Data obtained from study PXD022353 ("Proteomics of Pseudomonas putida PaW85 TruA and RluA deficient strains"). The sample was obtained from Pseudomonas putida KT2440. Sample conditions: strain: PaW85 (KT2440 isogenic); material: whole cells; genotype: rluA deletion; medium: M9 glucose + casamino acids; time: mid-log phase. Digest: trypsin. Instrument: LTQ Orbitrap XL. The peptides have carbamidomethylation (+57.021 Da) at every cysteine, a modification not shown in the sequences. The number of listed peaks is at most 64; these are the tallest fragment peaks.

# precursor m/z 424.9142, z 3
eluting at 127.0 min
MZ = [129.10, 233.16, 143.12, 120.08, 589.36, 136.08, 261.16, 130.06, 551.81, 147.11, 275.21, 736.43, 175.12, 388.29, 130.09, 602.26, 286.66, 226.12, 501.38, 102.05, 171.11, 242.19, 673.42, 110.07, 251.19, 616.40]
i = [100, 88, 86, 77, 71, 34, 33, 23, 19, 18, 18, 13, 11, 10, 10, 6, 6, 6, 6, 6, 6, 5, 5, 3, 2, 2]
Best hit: GIKDWGDLIKK
Certainty: high
Molecular formula: C59H97N15O16; Mass error: -2.4 ppm; Bonds covered: 7 of 10; Protein match: Sulfate ABC transporter (sbp-II, Q88CK9); Residues: 139-149; Species: Pseudomonas putida
Assignments: y1 at 147.11; y2 at 275.21; y3 at 388.29; y4 at 501.38; y4^2+ at 251.19; y5 at 616.40; y6 at 673.42; y9^2+ at 551.81; b2 at 171.11; y1-H2O at 129.10; y1-NH3 at 130.09; a2 at 143.12